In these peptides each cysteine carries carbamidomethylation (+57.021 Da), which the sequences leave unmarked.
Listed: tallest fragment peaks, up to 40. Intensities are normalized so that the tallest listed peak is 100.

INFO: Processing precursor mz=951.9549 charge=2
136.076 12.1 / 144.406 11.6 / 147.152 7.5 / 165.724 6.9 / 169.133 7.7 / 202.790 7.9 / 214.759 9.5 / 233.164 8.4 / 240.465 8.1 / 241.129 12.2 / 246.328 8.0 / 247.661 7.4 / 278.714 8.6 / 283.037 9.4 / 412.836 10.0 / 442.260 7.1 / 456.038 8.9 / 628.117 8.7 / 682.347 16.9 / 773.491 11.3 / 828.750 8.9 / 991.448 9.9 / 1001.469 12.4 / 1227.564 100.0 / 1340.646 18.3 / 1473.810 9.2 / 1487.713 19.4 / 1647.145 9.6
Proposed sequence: GAGMVFLPEGFDYIGSSR 0.90
Mods: none
Theoretical neutral mass: 1901.8982 Da
Bonds covered: 5 of 17
Taxon: Sparus aurata
Neutral mass: 1901.895 Da
Peak labels: 682.347 is y6, 1001.469 is y9, 1227.564 is y11, 1340.646 is y12, 1487.713 is y13, 136.076 is Imm-Y

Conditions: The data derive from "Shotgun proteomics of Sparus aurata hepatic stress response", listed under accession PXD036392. In terms of species, the sample is from Sparus aurata. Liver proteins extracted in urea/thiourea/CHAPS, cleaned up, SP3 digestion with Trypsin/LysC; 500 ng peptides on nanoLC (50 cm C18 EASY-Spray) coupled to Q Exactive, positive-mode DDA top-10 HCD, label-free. Proteolytic enzyme: trypsin. Instrument for these spectra: Q Exactive.